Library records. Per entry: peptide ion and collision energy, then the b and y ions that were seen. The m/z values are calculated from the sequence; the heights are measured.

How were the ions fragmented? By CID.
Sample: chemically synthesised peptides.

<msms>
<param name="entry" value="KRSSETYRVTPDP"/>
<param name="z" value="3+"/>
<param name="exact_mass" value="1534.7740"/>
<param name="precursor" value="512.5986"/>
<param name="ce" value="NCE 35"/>
<masses>230.137 231.098 285.203 328.150 345.182 372.235 424.219 426.714 429.198 459.267 474.743 528.266 539.264 554.299 582.780 588.310 604.823 626.296 653.349 684.367 689.358 704.347 710.863 847.431 852.421 948.479 1077.521 1305.691</masses>
<heights>1 2 1 4 1 1 2 2 2 8 43 1 1 3 2 2 8 1 2 1 1 3 100 1 1 1 1 1</heights>
<ion>"b4²⁺" "y2" "b2" "y3" "b6²⁺" "b3" "y7²⁺" "b7²⁺" "y4" "b4" "y8²⁺" "y5" "y9²⁺" "b9²⁺" "y10²⁺" "b5" "b10²⁺" "y11²⁺" "b11²⁺" "y6" "b6" "y12²⁺" "b12²⁺" "y7" "b7" "y8" "y9" "b11"</ion>
</msms>

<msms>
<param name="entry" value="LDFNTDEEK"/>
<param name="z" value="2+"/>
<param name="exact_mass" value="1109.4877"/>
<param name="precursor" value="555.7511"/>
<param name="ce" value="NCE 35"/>
<masses>229.118 276.155 311.140 376.187 405.198 441.696 490.230 499.209 520.225 591.277 621.273 706.304 735.316 835.347 882.384 964.389 997.411</masses>
<heights>28 6 1 7 5 21 6 1 10 2 18 4 32 4 100 2 16</heights>
<ion>"b2" "y2" "y5²⁺" "b3" "y3" "y7²⁺" "b4" "y8²⁺" "y4" "b5" "y5" "b6" "y6" "b7" "y7" "b8" "y8"</ion>
</msms>

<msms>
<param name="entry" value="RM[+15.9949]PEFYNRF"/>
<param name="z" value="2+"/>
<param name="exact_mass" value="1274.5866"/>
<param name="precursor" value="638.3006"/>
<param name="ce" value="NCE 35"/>
<masses>300.150 304.144 322.187 339.157 401.197 436.230 438.206 477.711 486.732 530.239 555.761 560.250 599.294 677.308 746.362 840.371 875.405 954.414 972.457 1110.515 1119.493</masses>
<heights>1 19 8 3 3 12 12 4 11 54 85 13 15 23 100 22 4 19 84 1 31</heights>
<ion>"y4²⁺" "b2" "y2" "b5²⁺" "b3" "y3" "y6²⁺" "b7²⁺" "y7²⁺" "b4" "b8²⁺" "y8²⁺" "y4" "b5" "y5" "b6" "y6" "b7" "y7" "b8" "y8"</ion>
</msms>

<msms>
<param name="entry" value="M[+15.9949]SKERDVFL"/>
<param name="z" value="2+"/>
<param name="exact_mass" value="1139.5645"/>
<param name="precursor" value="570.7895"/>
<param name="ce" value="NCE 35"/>
<masses>235.075 279.170 325.187 363.170 378.239 382.174 389.708 431.708 453.756 492.212 493.266 497.272 505.242 648.313 649.367 763.340 778.409 862.409 906.504 993.536 1009.477</masses>
<heights>7 35 1 3 6 29 1 43 20 21 4 8 100 5 17 28 29 46 12 4 6</heights>
<ion>"b2" "y2" "y5²⁺" "b3" "y3" "b6²⁺" "y6²⁺" "b7²⁺" "y7²⁺" "b4" "y4" "y8²⁺" "b8²⁺" "b5" "y5" "b6" "y6" "b7" "y7" "y8" "b8"</ion>
</msms>

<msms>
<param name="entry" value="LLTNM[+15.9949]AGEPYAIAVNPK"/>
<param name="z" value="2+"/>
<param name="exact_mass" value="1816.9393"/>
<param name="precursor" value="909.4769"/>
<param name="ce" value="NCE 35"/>
<masses>328.223 358.208 438.253 442.266 457.277 528.314 551.301 579.811 589.301 615.330 641.398 660.339 688.848 712.435 717.360 745.869 796.393 846.403 852.935 875.499 943.455 972.551 1101.594 1106.519 1158.615 1177.556 1229.652 1290.640 1361.677 1376.688 1460.745 1490.731 1574.788 1591.778 1671.841</masses>
<heights>1 10 1 2 5 27 1 2 5 2 8 5 3 10 2 9 22 19 4 2 1 100 11 4 39 5 25 17 3 6 12 2 8 1 1</heights>
<ion>"b3" "y3" "y8²⁺" "b4" "y4" "y5" "y10²⁺" "y11²⁺" "b5" "y12²⁺" "y6" "b6" "y13²⁺" "y7" "b7" "y14²⁺" "y15²⁺" "b8" "y16²⁺" "y8" "b9" "y9" "y10" "b10" "y11" "b11" "y12" "b12" "b13" "y13" "b14" "y14" "b15" "y15" "b16"</ion>
</msms>

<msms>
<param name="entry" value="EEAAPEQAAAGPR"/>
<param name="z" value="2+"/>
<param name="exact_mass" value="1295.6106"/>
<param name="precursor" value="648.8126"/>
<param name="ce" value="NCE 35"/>
<masses>259.092 272.172 329.193 330.130 400.206 400.230 401.167 448.733 471.267 484.251 498.219 519.770 542.305 584.291 627.262 670.363 755.321 799.406 826.358 896.458 897.395 967.496 968.432 1025.453 1038.533 1122.506 1167.575</masses>
<heights>2 2 10 6 7 7 11 53 6 8 1 5 6 1 1 5 1 2 2 100 37 7 8 1 5 1 1</heights>
<ion>"b2" "y2" "y3" "b3" "y8²⁺" "y4" "b4" "y9²⁺" "y5" "y10²⁺" "b5" "y11²⁺" "y6" "y12²⁺" "b6" "y7" "b7" "y8" "b8" "y9" "b9" "y10" "b10" "b11" "y11" "b12" "y12"</ion>
</msms>

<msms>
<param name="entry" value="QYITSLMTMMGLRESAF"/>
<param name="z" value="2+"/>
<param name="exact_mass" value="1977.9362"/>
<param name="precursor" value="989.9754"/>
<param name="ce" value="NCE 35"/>
<masses>292.129 324.155 405.213 453.198 506.261 521.246 593.293 609.299 637.291 693.833 706.377 722.383 737.349 763.880 779.405 828.401 837.417 844.414 871.917 907.436 910.445 925.946 938.465 1041.486 1069.506 1142.533 1200.546 1257.568 1273.574 1370.652 1386.658 1473.690 1526.753 1574.738 1655.795 1687.822 1742.827 1813.865 1850.885</masses>
<heights>2 2 13 13 6 3 5 93 5 6 18 35 5 17 100 55 26 12 36 78 79 25 35 47 15 64 26 21 47 23 15 20 35 22 10 7 1 1 1</heights>
<ion>"b2" "y3" "b3" "y4" "b4" "y9²⁺" "b5" "y5" "y11²⁺" "y12²⁺" "b6" "y6" "y13²⁺" "b13²⁺" "y7" "b14²⁺" "b7" "y15²⁺" "b15²⁺" "b16²⁺" "y8" "y16²⁺" "b8" "y9" "b9" "y10" "b10" "b11" "y11" "b12" "y12" "y13" "b13" "y14" "b14" "y15" "b15" "b16" "y16"</ion>
</msms>

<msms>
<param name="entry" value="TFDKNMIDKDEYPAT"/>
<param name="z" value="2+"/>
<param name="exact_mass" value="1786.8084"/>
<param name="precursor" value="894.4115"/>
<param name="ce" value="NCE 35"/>
<masses>288.155 364.150 412.195 451.219 483.223 492.245 526.251 547.271 580.261 604.784 606.288 669.306 695.288 712.840 737.329 750.837 770.353 799.364 823.383 834.882 843.888 850.413 938.410 965.440 1051.494 1093.535 1182.535 1208.562 1296.578 1337.604 1424.673 1500.667 1539.700</masses>
<heights>23 3 1 10 1 3 1 1 2 4 5 2 2 23 13 21 11 14 26 70 6 21 20 22 10 11 7 11 10 19 1 100 1</heights>
<ion>"y3" "b3" "y7²⁺" "y4" "b8²⁺" "b4" "y9²⁺" "b9²⁺" "y5" "b10²⁺" "b5" "b11²⁺" "y6" "y12²⁺" "b6" "b12²⁺" "y13²⁺" "b13²⁺" "y7" "b14²⁺" "y14²⁺" "b7" "y8" "b8" "y9" "b9" "y10" "b10" "y11" "b11" "y12" "b12" "y13"</ion>
</msms>

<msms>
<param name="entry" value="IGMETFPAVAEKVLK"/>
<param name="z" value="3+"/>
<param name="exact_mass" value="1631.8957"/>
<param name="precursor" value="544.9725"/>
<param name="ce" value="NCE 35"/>
<masses>171.113 180.136 244.184 260.197 302.153 308.705 344.224 359.265 393.758 429.276 431.196 477.803 487.360 532.244 551.337 601.861 616.403 637.826 666.382 679.312 687.360 687.440 731.902 743.902 760.413 776.365 786.508 847.402 857.545 946.470 954.598 1017.507 1101.667 1146.550 1202.714 1331.757 1373.713</masses>
<heights>2 1 1 1 1 1 1 1 1 1 3 8 1 1 3 15 1 1 19 2 6 6 50 1 100 1 2 1 1 1 3 1 1 1 1 1 1</heights>
<ion>"b2" "y3²⁺" "y4²⁺" "y2" "b3" "y5²⁺" "y6²⁺" "y3" "y7²⁺" "y8²⁺" "b4" "y9²⁺" "y4" "b5" "y10²⁺" "y11²⁺" "y5" "b12²⁺" "y12²⁺" "b6" "b13²⁺" "y6" "y13²⁺" "b14²⁺" "y14²⁺" "b7" "y7" "b8" "y8" "b9" "y9" "b10" "y10" "b11" "y11" "y12" "b13"</ion>
</msms>